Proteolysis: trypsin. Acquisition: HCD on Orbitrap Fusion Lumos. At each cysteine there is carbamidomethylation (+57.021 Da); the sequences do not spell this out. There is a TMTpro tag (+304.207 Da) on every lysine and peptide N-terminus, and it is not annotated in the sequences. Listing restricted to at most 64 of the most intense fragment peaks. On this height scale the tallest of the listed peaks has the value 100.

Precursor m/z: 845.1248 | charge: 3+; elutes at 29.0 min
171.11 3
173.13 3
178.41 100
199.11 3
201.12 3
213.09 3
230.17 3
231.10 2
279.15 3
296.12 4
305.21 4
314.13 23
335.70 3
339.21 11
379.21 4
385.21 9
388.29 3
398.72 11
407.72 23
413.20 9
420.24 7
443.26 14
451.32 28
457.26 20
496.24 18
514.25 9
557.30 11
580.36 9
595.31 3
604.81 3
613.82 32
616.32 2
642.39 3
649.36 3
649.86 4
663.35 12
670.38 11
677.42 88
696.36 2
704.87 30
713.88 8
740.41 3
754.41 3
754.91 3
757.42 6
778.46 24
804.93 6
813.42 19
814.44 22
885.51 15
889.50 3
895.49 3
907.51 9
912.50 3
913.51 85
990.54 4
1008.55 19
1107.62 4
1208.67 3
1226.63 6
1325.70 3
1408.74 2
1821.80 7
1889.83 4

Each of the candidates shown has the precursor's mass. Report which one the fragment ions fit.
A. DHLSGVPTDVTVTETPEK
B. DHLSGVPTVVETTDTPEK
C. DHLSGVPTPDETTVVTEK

Chosen: A (DHLSGVPTDVTVTETPEK).

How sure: 99%
What each peak is:
451.32  y1
580.36  y2
677.42  y3
339.21  y3^2
778.46  y4
907.51  y5
1008.55  y6
1107.62  y7
1208.67  y8
420.24  b1
557.30  b2
279.15  b2^2
670.38  b3
335.70  b3^2
757.42  b4
379.21  b4^2
814.44  b5
407.72  b5^2
913.51  b6
457.26  b6^2
1226.63  b9
613.82  b9^2
1325.70  b10
663.35  b10^2
713.88  b11^2
889.50  y5-H2O
990.54  y6-H2O
398.72  b5-H2O^2
895.49  b6-H2O
604.81  b9-H2O^2
1408.74  b11-H2O
704.87  b11-H2O^2
754.41  b12-H2O^2
804.93  b13-H2O^2
642.39  a3
885.51  a6
171.11  int PT-CO
173.13  int LS-CO
199.11  int PT
201.12  int LS
213.09  int TE-H2O
231.10  int TE
296.12  int PTD-H2O
314.13  int PTD
413.20  int VPTD
514.25  int PTDVT
305.21  cleaved tag
754.91  b12-H2O^2 isotope